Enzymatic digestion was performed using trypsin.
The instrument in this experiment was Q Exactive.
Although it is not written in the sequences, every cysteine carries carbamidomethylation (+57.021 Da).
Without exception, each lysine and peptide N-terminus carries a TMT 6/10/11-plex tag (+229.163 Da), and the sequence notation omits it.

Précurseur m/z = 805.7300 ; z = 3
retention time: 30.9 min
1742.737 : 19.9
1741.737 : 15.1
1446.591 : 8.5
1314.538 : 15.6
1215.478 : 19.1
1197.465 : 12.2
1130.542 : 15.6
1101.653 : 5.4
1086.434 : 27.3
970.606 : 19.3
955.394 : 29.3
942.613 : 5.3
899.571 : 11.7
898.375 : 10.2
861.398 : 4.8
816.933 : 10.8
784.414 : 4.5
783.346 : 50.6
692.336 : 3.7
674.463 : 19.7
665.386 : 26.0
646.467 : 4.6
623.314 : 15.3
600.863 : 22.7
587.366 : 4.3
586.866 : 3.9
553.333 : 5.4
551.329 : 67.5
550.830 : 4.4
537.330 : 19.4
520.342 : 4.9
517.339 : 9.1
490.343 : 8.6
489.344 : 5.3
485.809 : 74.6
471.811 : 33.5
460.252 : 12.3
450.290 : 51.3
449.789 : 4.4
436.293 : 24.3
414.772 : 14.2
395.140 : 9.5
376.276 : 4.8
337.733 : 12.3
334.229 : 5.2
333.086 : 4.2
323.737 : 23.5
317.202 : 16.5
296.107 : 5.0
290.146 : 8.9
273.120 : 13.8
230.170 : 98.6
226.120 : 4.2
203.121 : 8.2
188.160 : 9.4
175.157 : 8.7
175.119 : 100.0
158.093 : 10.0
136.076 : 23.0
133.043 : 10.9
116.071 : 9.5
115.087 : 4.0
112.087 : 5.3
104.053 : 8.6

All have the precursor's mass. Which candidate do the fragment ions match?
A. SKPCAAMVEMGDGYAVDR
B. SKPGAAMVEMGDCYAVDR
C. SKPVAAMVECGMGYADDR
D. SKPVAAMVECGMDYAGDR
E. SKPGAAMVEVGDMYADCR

B, sequence SKPGAAMVEMGDCYAVDR.

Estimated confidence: very strong, 99%
Peak labels:
104.053 M immonium
112.087 R-NH3 immonium
133.043 C(cam) immonium
136.076 Y immonium
158.093 y1-NH3
175.119 y1
226.120 internal-PGA
230.170 cleaved tag
273.120 y2-NH3
290.146 y2
317.202 b1
333.086 internal-GDC
337.733 b2(2+)
395.140 internal-CYA
414.772 b4(2+)
450.290 b5(2+)
460.252 y4
485.809 b6(2+)
551.329 b7(2+)
600.863 b8(2+)
623.314 y5
646.467 a2
665.386 b9(2+)
674.463 b2
783.346 y6
816.933 b12(2+)
898.375 y7
899.571 b5
942.613 a6
955.394 y8
970.606 b6
1086.434 y9
1101.653 b7
1197.465 y10-H2O
1215.478 y10
1314.538 y11
1741.737 y16
1742.737 y16 isotope